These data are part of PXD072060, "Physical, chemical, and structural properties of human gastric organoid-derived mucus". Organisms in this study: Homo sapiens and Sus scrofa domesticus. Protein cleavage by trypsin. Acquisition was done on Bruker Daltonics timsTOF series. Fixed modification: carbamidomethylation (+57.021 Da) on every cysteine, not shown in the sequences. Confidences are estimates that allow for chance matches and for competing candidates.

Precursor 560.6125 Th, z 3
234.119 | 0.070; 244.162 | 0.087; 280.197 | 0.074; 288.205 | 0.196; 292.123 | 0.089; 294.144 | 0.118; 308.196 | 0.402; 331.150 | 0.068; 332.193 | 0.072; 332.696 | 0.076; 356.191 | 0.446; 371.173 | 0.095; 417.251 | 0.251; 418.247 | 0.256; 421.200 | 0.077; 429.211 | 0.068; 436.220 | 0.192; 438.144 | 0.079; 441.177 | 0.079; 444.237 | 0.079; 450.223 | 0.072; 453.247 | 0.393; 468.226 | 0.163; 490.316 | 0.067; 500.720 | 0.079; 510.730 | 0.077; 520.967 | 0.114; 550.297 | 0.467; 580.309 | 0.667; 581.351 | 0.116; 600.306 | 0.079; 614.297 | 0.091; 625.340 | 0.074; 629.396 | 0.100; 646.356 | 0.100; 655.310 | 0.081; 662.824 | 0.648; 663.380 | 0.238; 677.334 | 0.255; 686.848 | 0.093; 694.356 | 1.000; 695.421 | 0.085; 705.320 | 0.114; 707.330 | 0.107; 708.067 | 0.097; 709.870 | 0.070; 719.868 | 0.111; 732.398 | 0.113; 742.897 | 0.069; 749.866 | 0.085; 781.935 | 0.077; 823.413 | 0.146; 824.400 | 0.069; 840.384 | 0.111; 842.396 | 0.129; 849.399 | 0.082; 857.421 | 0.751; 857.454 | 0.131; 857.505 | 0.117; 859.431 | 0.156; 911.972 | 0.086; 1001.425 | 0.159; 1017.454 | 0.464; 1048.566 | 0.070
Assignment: NQLPPICYNYEIR, 99%
Molecular formula: C75H114N20O22S | Error: +1.2 ppm | Explained intensity: 65% | Bonds covered: 9 of 12 | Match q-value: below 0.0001 | Observed mass: 1678.816 Da
Marked peaks: 288.205 is y2, 417.251 is y3, 580.309 is y4, 694.356 is y5, 857.421 is y6, 429.211 is y6 2+, 1017.454 is y7, 614.297 is y9 2+, 662.824 is y10 2+, 356.191 is b3, 453.247 is b4, 550.297 is b5, 663.380 is b6, 823.413 is b7, 677.334 is y5-NH3, 840.384 is y6-NH3, 500.720 is y7-NH3 2+, 436.220 is b4-NH3, 646.356 is b6-NH3, 308.196 is LPP internal, 438.144 is CYN internal, 441.177 is YNY internal, 468.226 is PPIC internal